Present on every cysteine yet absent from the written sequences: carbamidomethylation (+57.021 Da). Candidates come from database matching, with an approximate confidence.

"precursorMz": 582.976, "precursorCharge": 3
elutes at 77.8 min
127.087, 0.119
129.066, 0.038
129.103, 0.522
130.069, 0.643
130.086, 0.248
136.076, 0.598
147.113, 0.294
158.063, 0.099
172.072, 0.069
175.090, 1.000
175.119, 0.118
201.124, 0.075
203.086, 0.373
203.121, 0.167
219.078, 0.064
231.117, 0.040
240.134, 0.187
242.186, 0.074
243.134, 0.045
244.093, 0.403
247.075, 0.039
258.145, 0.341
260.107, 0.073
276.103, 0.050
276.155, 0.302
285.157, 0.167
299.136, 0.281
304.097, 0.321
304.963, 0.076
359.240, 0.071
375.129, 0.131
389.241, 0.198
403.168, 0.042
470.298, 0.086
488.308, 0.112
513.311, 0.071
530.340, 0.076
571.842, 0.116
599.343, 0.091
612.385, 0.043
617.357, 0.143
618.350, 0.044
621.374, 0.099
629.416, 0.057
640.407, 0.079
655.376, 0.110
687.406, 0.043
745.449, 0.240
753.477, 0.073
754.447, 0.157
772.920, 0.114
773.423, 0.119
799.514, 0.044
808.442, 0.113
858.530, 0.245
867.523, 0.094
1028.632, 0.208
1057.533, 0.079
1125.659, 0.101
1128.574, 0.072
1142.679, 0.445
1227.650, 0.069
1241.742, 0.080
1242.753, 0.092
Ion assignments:
y1+ +K	147.113
y2+ +E	276.155
y3+ +I	389.241
y4+ +V	488.308
y5+ +E	617.357
y6+ +K	745.449
y7+ +L	858.530
y9+ +GL	1028.632
y10+ +N	1142.679
y10++	571.842
y11+ +V	1241.742
y11++	621.374
y14++ +GDM	772.920
y15++ +A	808.442
b2+ +MA	203.086
b3+ +G	260.107
b4+ +D	375.129
y1-H2O+	129.103
y1-NH3+	130.086
y2-H2O+	258.145
y2-NH3++	130.069
y4-H2O+	470.298
y5-H2O+	599.343
y10-NH3+	1125.659
a2+	175.090
int(AG)	129.066
int(NG)	172.072
int(MV-CO)	203.121
int(DM-CO)	219.078
int(MV)	231.117
int(LK)	242.186
int(IE)	243.134
int(AGD)	244.093
int(DM)	247.075
int(NGL)	285.157
int(GDM)	304.097
int(GDMV)	403.168
y14++ M+1	773.423
y11+ M+1	1242.753
Rank 1: MAGDMVNGLLKEVIEK
Confidence: almost certain, 99%
Monoisotopic mass: 1745.9056 Da
Bonds covered: 14 of 15
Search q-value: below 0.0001
Protein: Peptidase M24 domain-containing protein (DPMN_031729, A0A9D4M2N9)
Protein positions: 22-37
Protein's organism: Dreissena polymorpha
Order taken from the database: G8-L9

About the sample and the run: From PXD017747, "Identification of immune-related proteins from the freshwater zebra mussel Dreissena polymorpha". Derived from Dreissena polymorpha. Proteins were digested with trypsin. For these measurements the instrument was Q Exactive HF.